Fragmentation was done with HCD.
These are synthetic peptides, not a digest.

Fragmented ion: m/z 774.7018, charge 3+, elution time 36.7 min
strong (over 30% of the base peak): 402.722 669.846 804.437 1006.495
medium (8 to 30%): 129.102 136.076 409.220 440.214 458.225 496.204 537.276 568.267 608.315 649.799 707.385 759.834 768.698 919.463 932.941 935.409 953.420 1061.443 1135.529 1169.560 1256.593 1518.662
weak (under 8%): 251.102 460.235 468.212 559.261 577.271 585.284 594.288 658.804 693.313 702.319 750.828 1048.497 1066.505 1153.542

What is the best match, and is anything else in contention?
EEKAPGPEDLSYSDPVAQSFR
Match confidence: 99%

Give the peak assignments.
y7+: 804.437
y7++: 402.722
y9+: 1006.495
y8+: 919.463
y5+: 608.315
b4-H2O+: 440.214
b14++: 759.834
imm. Y: 136.076
b4+: 458.225
y10+: 1169.560
y11+: 1256.593
y4+: 537.276
y17++: 932.941
y3+: 409.220
precursor-H2O+++: 768.698
b11-H2O++: 568.267
y6+: 707.385
int. PGPED: 496.204
b12-H2O++: 649.799
b11-H2O+: 1135.529
b14+: 1518.662
b9-H2O+: 935.409
b9+: 953.420
b11+: 1153.542
b13++: 702.319
b11++: 577.271
b12++: 658.804
y10++: 585.284
y8++: 460.235
b9-H2O++: 468.212
b6-H2O+: 594.288
b10-H2O+: 1048.497
b10+: 1066.505
b14-H2O++: 750.828
int. SY: 251.102
b13-H2O++: 693.313

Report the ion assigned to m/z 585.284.
The peak at m/z 585.284 is the ion y10++, which here means the last 10 residues (YSDPVAQSFR), charge 2+.

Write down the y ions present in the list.
y3, y4, y5, y6, y7, y8, y9, y10, y11 and y17.